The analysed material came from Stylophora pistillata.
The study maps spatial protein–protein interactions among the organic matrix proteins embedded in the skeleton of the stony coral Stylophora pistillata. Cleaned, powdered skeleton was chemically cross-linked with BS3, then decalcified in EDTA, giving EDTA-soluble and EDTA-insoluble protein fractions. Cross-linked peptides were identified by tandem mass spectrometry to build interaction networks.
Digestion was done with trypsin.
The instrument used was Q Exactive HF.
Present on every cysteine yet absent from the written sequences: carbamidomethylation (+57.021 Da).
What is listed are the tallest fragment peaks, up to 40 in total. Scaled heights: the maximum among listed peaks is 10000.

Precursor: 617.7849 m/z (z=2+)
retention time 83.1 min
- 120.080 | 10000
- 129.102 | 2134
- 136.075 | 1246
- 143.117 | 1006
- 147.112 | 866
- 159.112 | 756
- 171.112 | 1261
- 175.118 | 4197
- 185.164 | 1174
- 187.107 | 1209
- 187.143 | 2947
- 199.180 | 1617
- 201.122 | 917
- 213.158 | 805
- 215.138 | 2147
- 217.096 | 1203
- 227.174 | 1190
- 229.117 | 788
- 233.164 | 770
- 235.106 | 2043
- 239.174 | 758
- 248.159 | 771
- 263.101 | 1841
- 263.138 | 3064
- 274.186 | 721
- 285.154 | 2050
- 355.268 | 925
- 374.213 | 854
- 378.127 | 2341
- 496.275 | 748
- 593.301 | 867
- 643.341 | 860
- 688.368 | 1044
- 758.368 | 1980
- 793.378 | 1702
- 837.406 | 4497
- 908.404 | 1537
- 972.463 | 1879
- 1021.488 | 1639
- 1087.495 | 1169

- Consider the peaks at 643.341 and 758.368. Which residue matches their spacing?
  The interval measures 115.027 and matches aspartate (D), residue mass 115.027.

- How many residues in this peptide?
  Length: 10 residues.

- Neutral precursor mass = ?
  1233.555 Da, found by subtracting 1.00728 from the m/z and multiplying the difference by 2.

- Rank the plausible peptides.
  FDDVDFTFTK 0.99

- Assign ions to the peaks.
  120.08: immonium F, 378.13: b(3), 129.10: y(1)-H2O, 235.11: a(2), 758.37: y(6), 972.46: y(8), 263.10: b(2), 1087.50: y(9), 147.11: y(1), 643.34: y(5), 248.16: y(2), 496.28: y(4)

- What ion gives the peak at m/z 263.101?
  Ion: b(2). m/z: 263.101. Corresponds to the first 2 residues (FD), charge 1+.

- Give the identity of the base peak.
  What appears at m/z 120.080 is immonium F, namely the immonium ion of phenylalanine.

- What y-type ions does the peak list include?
  y1, y2, y4, y5, y6, y8 and y9.

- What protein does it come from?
  Uncharacterized protein (AWC38_SpisGene4534, A0A2B4SQ90), residues 127 to 136 (shared; other genes: 2).